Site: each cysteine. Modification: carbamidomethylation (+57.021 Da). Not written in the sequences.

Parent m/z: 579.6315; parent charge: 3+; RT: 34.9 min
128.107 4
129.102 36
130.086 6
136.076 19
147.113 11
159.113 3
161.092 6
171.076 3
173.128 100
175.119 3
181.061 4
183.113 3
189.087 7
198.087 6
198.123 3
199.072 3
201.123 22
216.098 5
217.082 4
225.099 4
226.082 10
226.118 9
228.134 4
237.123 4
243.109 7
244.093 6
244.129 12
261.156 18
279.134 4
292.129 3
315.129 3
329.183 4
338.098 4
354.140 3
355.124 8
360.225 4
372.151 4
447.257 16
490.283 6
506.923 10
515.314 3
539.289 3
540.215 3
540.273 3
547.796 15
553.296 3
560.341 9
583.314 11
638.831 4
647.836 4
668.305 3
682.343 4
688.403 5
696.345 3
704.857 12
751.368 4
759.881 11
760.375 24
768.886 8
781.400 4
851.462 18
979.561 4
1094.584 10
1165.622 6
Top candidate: TVQNEAN[Deamidated]KYQISVNK - very high, 99%
Error: -0.8 ppm | Intensity explained: 79% | Bonds covered: 13 of 14 | Species: Homo sapiens | Order taken from the database: T1-V2
Annotated peaks: 129.102 = y1-H2O; 130.086 = y1-NH3; 136.076 = Y immonium; 147.113 = y1; 173.128 = a2; 183.113 = b2-H2O; 201.123 = b2; 216.098 = int NE-CO; 226.082 = int NE-H2O; 228.134 = int VQ; 243.109 = int QN; 244.093 = int NE; 244.129 = y2-NH3; 261.156 = y2; 292.129 = int YQ; 315.129 = int NEA; 329.183 = b3; 354.140 = int QNE-H2O; 360.225 = y3; 372.151 = int QNE; 447.257 = y4; 490.283 = y8++; 547.796 = y9++; 560.341 = y5; 583.314 = y10++; 638.831 = y11-H2O++; 647.836 = y11++; 688.403 = y6; 696.345 = y12-NH3++; 704.857 = y12++; 759.881 = y13-H2O++; 760.375 = y13-NH3++; 768.886 = y13++; 851.462 = y7; 979.561 = y8; 1094.584 = y9; 1165.622 = y10

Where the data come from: The sample analysed here came from Homo sapiens. Sample conditions: material: serum antibodies; extract: desmoglein affinity-purified (bound) fraction; method: LC-MS/MS, Q Exactive Plus. Ion dissociation was performed by HCD.